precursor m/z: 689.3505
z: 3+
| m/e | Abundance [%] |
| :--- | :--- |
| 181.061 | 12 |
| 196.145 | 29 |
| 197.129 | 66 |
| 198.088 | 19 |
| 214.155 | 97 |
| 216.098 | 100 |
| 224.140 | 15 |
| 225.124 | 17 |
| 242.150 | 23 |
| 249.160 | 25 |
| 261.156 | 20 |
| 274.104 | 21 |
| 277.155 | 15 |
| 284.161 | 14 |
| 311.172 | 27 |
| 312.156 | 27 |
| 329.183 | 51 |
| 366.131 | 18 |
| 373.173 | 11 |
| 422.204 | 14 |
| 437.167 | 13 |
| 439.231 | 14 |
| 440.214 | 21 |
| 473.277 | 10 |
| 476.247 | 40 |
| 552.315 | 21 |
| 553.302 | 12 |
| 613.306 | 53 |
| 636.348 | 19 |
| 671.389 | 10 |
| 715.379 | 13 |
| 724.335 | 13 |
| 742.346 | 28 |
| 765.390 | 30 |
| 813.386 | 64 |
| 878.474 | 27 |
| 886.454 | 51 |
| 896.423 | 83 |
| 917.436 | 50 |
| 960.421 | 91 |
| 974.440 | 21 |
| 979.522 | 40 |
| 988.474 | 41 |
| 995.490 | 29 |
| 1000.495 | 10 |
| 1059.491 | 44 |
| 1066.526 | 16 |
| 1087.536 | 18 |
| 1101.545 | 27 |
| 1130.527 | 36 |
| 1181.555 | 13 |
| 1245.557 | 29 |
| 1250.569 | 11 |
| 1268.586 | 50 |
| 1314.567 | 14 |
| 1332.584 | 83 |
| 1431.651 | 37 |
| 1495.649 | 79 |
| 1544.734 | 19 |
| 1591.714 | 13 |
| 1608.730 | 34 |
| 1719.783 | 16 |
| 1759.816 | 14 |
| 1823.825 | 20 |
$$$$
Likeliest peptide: VSDKDESVNITLEYNIAR
ID confidence: 90%
Mods: none | Elemental formula: C88H144N24O33 | Theoretical neutral mass: 2065.0328 Da | Backbone bonds with an ion: 5 of 17 | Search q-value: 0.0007 | Source protein: RNA polymerase-associated protein CTR9 (CTR9, P89105) | Location: 531-548 | Protein's organism: Saccharomyces cerevisiae | Neutral mass: 2065.030 Da
Matched peaks:
* 979.522 = y8
* 765.390 = y6
* 878.474 = y7
* 974.440 = b9
* 636.348 = y5
* 1087.536 = b10

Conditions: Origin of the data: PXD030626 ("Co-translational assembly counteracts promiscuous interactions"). The origin of the sample is Saccharomyces cerevisiae. Experimental condition: material: affinity pull-down eluate. Digestion was done with trypsin. The experiment used Orbitrap Fusion Lumos as its mass spectrometer. Where isotope peaks gave a fragment's charge, it was converted to its singly charged m/z.